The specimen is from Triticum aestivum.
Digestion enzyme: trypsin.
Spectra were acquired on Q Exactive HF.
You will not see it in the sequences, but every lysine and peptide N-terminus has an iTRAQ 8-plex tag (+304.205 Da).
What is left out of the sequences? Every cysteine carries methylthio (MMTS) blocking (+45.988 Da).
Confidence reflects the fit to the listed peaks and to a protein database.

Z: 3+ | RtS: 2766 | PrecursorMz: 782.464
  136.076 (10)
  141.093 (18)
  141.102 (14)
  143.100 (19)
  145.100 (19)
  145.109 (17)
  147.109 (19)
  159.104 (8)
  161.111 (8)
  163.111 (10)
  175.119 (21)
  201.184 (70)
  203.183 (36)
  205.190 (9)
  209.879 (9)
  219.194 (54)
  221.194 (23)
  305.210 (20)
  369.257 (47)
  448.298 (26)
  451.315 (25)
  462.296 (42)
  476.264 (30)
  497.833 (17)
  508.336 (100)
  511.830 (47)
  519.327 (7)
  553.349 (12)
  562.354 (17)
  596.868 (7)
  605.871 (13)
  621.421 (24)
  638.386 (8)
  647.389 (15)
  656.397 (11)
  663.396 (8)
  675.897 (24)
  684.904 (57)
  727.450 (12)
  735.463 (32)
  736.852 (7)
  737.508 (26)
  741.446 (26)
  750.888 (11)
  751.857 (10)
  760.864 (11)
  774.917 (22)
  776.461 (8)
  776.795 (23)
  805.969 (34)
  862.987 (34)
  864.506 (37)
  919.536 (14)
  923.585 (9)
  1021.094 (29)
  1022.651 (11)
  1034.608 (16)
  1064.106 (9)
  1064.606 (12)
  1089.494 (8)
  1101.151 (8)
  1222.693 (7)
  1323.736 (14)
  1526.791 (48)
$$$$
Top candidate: KWVTSTGIENIGK
ID confidence: 90%
Molecular formula: C85[13C]21H177N26[15N]3O29 | Calculated monoisotopic mass: 2344.3883 Da | Intensity explained: 54% | Cleavages seen: 12 of 12 | Order taken from the database: none
Ion assignments:
intact tag: 305.21
b1++: 369.26
y1+: 451.32
b2++: 462.30
y2+: 508.34
b3++: 511.83
b4-H2O++: 553.35
b4++: 562.35
b5-H2O++: 596.87
b5++: 605.87
y3+: 621.42
b6-H2O++: 647.39
b6++: 656.40
b7-H2O++: 675.90
b7++: 684.90
y4+: 735.46
b1+: 737.51
b8++: 741.45
prec-H2O+++: 776.46
prec-NH3+++: 776.80
b9++: 805.97
b10++: 862.99
y5+: 864.51
b11++: 919.54
b2+: 923.59
b3+: 1022.65
y7+: 1034.61
y9+: 1222.69
y10+: 1323.74